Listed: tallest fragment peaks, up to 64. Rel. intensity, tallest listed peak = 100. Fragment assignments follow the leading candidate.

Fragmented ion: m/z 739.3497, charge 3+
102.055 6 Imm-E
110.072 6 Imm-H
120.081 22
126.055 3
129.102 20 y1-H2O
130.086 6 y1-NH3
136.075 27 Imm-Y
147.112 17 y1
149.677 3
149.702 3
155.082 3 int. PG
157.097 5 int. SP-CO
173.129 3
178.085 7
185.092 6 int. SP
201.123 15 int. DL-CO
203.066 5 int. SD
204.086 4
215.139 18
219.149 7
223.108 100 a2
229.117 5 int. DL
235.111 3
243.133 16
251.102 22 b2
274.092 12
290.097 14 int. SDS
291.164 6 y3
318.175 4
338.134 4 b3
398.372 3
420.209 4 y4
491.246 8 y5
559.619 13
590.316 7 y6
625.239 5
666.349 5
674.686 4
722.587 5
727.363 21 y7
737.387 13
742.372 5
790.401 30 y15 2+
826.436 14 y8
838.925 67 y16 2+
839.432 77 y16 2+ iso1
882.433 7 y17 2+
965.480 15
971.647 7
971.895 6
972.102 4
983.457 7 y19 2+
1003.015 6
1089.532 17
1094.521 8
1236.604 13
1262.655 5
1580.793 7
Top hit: SYSDSPPGEEDLLVHVAEGSK (confidence 99%)
Molecular formula: C95H146N24O37
Explained intensity: 67%
Backbone bonds with an ion: 12 of 20
Source protein: Autophagy-related protein 9A (ATG9A, Q7Z3C6)
Observed mass: 2215.027 Da

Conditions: The analysed material came from Homo sapiens. The sample: method: Q Exactive, LC-MS/MS. The fragmentation method was HCD.